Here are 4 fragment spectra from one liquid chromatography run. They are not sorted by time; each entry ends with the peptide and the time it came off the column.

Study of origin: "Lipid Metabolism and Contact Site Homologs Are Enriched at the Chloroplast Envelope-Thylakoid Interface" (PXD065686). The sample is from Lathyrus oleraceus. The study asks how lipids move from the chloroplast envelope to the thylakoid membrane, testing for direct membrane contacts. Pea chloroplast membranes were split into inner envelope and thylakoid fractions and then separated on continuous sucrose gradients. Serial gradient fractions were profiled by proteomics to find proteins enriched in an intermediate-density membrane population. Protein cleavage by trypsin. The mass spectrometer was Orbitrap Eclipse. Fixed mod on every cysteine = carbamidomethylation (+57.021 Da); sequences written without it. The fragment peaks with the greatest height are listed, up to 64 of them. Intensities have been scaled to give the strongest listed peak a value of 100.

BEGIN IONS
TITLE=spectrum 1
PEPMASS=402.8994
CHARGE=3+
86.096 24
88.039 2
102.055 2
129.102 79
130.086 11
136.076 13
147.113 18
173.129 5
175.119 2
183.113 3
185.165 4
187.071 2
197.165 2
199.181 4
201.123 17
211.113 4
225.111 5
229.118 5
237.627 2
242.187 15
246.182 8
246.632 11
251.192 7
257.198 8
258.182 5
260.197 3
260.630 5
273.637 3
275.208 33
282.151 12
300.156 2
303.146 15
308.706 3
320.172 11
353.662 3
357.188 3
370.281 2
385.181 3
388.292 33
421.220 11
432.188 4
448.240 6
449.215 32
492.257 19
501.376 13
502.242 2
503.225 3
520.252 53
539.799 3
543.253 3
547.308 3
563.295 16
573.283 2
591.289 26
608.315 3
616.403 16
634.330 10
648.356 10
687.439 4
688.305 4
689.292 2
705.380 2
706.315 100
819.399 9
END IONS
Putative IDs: {"YREAADIIKK": "99%"}
Fragment ions: immonium L/I = 86.096, immonium D = 88.039, immonium E = 102.055, y1-H2O = 129.102, y1-NH3 = 130.086, immonium Y = 136.076, y1 = 147.113, int(AD) = 187.071, int(DI-CO) = 201.123, b3 2+ = 225.111, int(DI) = 229.118, int(IK) = 242.187, y4 2+ = 251.192, y2-H2O = 257.198, y2-NH3 = 258.182, b4 2+ = 260.630, y2 = 275.208, int(ADI) = 300.156, b2-NH3 = 303.146, y5 2+ = 308.706, b2 = 320.172, b6 2+ = 353.662, int(REA) = 357.188, y3-H2O = 370.281, y3 = 388.292, a3 = 421.220, b3-NH3 = 432.188, b3 = 449.215, a4 = 492.257, y4 = 501.376, b4-H2O = 502.242, b4-NH3 = 503.225, b4 = 520.252, a5 = 563.295, b5-H2O = 573.283, b5 = 591.289, y5 = 616.403, y6 = 687.439, b6-H2O = 688.305, b6-NH3 = 689.292, b6 = 706.315, b7 = 819.399
Elution time: 17.2 minutes

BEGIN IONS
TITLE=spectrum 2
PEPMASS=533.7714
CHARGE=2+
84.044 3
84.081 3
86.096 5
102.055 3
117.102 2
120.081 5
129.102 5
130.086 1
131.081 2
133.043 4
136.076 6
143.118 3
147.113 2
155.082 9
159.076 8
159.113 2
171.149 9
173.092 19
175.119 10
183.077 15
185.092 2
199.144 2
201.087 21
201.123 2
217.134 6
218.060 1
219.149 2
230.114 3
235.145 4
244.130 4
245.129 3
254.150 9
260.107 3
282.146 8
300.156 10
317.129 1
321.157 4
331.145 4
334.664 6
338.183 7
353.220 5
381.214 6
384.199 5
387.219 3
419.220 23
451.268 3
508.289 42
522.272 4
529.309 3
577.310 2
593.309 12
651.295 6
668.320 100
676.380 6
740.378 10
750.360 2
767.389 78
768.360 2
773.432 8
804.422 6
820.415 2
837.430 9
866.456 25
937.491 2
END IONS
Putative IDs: {"EAVVCGLYR": "99%"}
Fragment ions: immonium E-H2O = 84.044, immonium L/I = 86.096, a1 = 102.055, immonium C(cam) = 133.043, immonium Y = 136.076, int(VV-CO) = 171.149, a2 = 173.092, y1 = 175.119, b2-H2O = 183.077, int(VV) = 199.144, b2 = 201.087, int(CG) = 218.060, int(VC) = 260.107, b3-H2O = 282.146, b3 = 300.156, int(VCG) = 317.129, y2-NH3 = 321.157, int(CGL) = 331.145, y5 2+ = 334.664, y2 = 338.183, b4-H2O = 381.214, y6 2+ = 384.199, y3 = 451.268, y4 = 508.289, y5-NH3 = 651.295, y5 = 668.320, y6-NH3 = 750.360, y6 = 767.389, y7 = 866.456, y8 = 937.491
Elution time: 42.8 minutes

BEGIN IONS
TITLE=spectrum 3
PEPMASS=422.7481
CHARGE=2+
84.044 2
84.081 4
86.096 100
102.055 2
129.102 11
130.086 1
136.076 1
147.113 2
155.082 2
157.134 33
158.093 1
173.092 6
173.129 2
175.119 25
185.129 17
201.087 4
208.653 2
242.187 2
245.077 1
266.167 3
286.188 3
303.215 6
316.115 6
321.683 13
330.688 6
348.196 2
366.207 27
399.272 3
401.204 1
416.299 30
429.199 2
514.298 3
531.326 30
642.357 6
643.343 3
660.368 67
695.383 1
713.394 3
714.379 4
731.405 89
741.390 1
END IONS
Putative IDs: {"IAEDLKR": "95%"}
Fragment ions: immonium E-H2O = 84.044, immonium K-NH3 = 84.081, immonium L/I = 86.096, immonium E = 102.055, a2 = 157.134, y1-NH3 = 158.093, int(AE-CO) = 173.092, y1 = 175.119, b2 = 185.129, int(AE) = 201.087, int(LK) = 242.187, int(ED) = 245.077, y4 2+ = 266.167, y2-NH3 = 286.188, y2 = 303.215, int(AED) = 316.115, y5-H2O 2+ = 321.683, y5 2+ = 330.688, y6 2+ = 366.207, y3-NH3 = 399.272, a4 = 401.204, y3 = 416.299, b4 = 429.199, y4-NH3 = 514.298, y4 = 531.326, y5-H2O = 642.357, y5-NH3 = 643.343, y5 = 660.368, y6-H2O = 713.394, y6-NH3 = 714.379, y6 = 731.405
Elution time: 13.8 minutes

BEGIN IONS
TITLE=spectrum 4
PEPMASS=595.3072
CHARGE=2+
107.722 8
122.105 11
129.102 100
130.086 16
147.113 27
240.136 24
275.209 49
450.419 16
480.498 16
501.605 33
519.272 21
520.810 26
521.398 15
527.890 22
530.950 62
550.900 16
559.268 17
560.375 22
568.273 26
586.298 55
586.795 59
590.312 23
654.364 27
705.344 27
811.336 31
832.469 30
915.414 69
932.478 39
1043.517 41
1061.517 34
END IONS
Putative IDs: {"KENLDAEDKK": "99%"}
Fragment ions: y1-H2O = 129.102, y1-NH3 = 130.086, y1 = 147.113, b2-H2O = 240.136, y2 = 275.209, y4 = 519.272, precursor-H2O 2+ = 586.298, precursor-NH3 2+ = 586.795, y5 = 590.312, y6 = 705.344, b8 = 915.414, y8 = 932.478, b9 = 1043.517, y9 = 1061.517
Elution time: 11.0 minutes